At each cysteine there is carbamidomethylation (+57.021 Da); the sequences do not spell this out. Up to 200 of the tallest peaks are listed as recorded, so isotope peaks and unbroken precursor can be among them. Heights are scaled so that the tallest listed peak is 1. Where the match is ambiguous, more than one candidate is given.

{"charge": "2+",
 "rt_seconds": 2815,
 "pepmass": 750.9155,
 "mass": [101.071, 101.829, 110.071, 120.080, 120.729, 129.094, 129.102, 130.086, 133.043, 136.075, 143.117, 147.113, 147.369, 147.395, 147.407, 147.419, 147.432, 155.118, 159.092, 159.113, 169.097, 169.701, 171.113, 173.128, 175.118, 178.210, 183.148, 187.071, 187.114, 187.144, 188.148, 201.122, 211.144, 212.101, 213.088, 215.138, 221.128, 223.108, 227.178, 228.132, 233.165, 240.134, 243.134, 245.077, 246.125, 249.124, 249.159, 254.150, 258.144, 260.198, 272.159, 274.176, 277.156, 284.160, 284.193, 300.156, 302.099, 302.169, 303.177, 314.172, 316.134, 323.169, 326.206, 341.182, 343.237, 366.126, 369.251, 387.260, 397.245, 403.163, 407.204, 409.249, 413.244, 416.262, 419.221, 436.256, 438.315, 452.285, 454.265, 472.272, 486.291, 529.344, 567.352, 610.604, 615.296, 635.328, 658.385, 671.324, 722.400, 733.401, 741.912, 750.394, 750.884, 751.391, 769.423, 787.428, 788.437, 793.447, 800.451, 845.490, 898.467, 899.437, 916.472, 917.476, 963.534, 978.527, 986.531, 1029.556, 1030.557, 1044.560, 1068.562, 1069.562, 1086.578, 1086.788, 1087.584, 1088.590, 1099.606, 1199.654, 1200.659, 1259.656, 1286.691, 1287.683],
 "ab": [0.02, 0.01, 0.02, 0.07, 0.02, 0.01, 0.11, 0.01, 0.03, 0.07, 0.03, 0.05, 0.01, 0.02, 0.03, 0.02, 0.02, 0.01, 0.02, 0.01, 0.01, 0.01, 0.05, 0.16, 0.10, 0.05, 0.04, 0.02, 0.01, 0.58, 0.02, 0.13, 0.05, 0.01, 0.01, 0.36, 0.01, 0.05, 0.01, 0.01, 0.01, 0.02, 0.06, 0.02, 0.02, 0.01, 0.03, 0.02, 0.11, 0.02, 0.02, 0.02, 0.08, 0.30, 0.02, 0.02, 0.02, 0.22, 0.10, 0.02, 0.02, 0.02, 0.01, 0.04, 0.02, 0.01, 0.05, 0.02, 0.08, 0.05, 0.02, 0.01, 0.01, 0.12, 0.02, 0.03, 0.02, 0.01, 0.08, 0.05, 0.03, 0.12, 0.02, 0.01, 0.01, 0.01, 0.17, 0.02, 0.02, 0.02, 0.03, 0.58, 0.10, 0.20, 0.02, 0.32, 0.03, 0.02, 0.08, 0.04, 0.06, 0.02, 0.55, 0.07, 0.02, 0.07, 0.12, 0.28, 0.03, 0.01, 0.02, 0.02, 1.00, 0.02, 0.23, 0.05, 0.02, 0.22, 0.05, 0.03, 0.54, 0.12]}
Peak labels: [(101.071, "Q immonium"), (143.117, "int(LG-CO)"), (171.113, "int(LG)"), (173.128, "int(LS-CO)"), (175.118, "y1"), (187.144, "a2"), (188.148, "a2+i"), (201.122, "int(LS)"), (215.138, "b2"), (227.178, "int(LL)"), (240.134, "int(SLG-H2O)"), (243.134, "int(LE)"), (258.144, "int(SLG)"), (274.176, "a3"), (284.160, "b3-H2O"), (284.193, "int(LGL)"), (300.156, "int(GLE)"), (302.169, "b3"), (303.177, "y2"), (397.245, "b4-H2O"), (413.244, "int(LGLE)"), (416.262, "y3"), (454.265, "b5-H2O"), (472.272, "b5"), (529.344, "y4"), (567.352, "b6-H2O"), (658.385, "y5"), (741.912, "prec-H2O^2"), (769.423, "y6-H2O"), (787.428, "y6"), (788.437, "y6+i"), (898.467, "y7-H2O"), (899.437, "y7-NH3"), (916.472, "y7"), (917.476, "y7+i"), (1029.556, "y8"), (1030.557, "y8+i"), (1068.562, "y9-H2O"), (1069.562, "y9-H2O+i"), (1086.578, "y9"), (1087.584, "y9+i"), (1088.590, "y9+2i"), (1199.654, "y10"), (1200.659, "y10+i"), (1286.691, "y11"), (1287.683, "y11+i")]
Suggested sequence: TLSLGLEEELLQR
Conf.: almost certain
Formula: C65H113N17O23
Mass error: -2.0 ppm
Backbone bonds with an ion: 11 of 12
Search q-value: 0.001
Measured neutral mass: 1499.816 Da
Termini: one end was not made by the enzyme
Residues the ladder does not order: T1-L2

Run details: Sample details: run type: standard; material: synthetic tryptic peptide pool. Setup: Orbitrap Fusion ETD, HCD. The peptides are synthetic standards.